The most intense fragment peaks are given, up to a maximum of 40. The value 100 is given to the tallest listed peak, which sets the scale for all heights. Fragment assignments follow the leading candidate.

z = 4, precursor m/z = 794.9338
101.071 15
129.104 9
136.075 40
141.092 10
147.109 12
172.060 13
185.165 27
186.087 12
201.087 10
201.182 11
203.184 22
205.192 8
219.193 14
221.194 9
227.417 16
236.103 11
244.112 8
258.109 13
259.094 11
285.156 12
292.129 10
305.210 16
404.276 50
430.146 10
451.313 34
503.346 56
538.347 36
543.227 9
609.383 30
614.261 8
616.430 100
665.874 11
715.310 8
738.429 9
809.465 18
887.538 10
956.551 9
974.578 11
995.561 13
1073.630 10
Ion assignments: [(451.313, "y_1 +K(itraq8)"), (538.347, "y_2 +S"), (609.383, "y_3 +A"), (738.429, "y_4 +E"), (809.465, "y_5 +A"), (995.561, "y_7 +SV"), (404.276, "b_1 +(itraq8)-V"), (503.346, "b_2 +V"), (616.430, "b_3 +L"), (887.538, "b_5 +PC(pam)"), (974.578, "b_6 +S"), (1073.630, "b_7 +V"), (956.551, "b_6-H2O"), (186.087, "internal GQ"), (201.087, "internal AE"), (258.109, "internal QE"), (285.156, "internal QVG"), (292.129, "internal YQ"), (101.071, "immonium Q"), (136.075, "immonium Y"), (305.210, "whole tag")]
Hits: {"(itraq8)-VVLPC(pam)SVQEYQVGQLYSVAEASK(itraq8)": "leaning"}
Neutral mass: 3175.706 Da

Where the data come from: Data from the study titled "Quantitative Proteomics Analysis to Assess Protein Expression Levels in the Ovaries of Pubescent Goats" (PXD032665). This one is from Capra hircus. Sample details: strain: Anhui white goat; material: ovary; itraq mix: prepubertal and pubertal ovaries. Proteins were cut into peptides with trypsin. MS instrument: Q Exactive HF.